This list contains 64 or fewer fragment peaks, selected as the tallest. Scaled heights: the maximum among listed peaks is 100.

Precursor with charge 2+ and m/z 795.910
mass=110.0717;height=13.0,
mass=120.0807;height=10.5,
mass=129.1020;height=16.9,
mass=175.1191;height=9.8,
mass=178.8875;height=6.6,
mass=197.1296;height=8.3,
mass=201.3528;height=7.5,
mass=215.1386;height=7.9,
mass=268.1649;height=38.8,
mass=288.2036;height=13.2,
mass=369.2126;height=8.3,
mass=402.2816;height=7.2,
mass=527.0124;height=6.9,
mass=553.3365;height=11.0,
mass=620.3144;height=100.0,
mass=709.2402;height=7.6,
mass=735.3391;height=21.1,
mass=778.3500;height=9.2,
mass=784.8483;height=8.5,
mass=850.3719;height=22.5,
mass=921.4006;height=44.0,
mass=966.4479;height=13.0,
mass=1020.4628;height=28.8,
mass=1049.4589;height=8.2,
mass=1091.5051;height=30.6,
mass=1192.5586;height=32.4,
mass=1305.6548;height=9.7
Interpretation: ATILTAVADDPAGYGR - very strong, 99%
Molecular formula: C69H111N19O24 | Share of listed intensity explained: 73% | Backbone bonds with an ion: 9 of 15 | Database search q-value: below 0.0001 | Protein: Bifunctional protein GlmU (glmU, A0ABM5M3B8)
Matched peaks: 175.1191 y1, 197.1296 int. TI-18, 215.1386 int. TI, 268.1649 b3-18, 553.3365 b6-18, 620.3144 y6, 735.3391 y7, 850.3719 y8, 921.4006 y9, 1020.4628 y10, 1091.5051 y11, 1192.5586 y12, 1305.6548 y13

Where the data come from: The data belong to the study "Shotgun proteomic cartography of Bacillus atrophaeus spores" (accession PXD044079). Species: Bacillus atrophaeus ATCC 9372. Conditions of this sample: strain: ATCC 9372; material: spores; extract: SDS-PAGE single band, trypsin digest. Proteolysis: trypsin. For these measurements the instrument was Q Exactive HF.